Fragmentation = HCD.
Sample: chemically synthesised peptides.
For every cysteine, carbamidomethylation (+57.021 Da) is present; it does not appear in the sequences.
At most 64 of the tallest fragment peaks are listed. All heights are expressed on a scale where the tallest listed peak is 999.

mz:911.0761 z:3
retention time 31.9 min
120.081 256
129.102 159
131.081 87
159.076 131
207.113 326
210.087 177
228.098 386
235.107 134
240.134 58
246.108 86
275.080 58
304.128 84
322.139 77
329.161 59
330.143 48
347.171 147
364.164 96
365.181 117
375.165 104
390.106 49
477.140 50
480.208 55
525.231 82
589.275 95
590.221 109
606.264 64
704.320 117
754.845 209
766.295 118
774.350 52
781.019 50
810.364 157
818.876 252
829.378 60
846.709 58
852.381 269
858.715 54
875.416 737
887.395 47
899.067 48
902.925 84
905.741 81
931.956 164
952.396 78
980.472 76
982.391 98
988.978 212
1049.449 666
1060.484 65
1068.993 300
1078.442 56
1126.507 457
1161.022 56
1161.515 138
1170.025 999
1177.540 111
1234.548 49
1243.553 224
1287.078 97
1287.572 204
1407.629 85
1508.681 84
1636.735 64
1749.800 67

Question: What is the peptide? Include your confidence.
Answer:
  ASSFSDCNIIQTTEKPSVCNQCGK, 99%

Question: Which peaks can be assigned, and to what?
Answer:
ion	m/z
y3	364.16
y5	606.26
y6	766.30
y8	952.40
y9	1049.45
y9 2+	525.23
y10	1177.54
y10 2+	589.28
y12	1407.63
y12 2+	704.32
y13	1508.68
y13 2+	754.85
y14	1636.74
y14 2+	818.88
y15 2+	875.42
y16 2+	931.96
y17 2+	988.98
y18 2+	1068.99
y19 2+	1126.51
y20 2+	1170.03
y21 2+	1243.55
y21 3+	829.38
y22 2+	1287.08
y23 3+	887.40
b2	159.08
b3	246.11
b5	480.21
b9	982.39
y1-H2O	129.10
y14-NH3 2+	810.36
y17-NH3 2+	980.47
y18-NH3 2+	1060.48
y20-H2O 2+	1161.02
y20-NH3 2+	1161.52
y21-H2O 2+	1234.55
b3-H2O	228.10
b4-H2O	375.17
b10-NH3	1078.44
a2	131.08
int. SF-CO	207.11
int. SF	235.11
int. CN	275.08
int. SSF-H2O	304.13
int. SSF	322.14
int. DCN	390.11
int. SDCN	477.14
imm. F	120.08
y22 2+ iso1	1287.57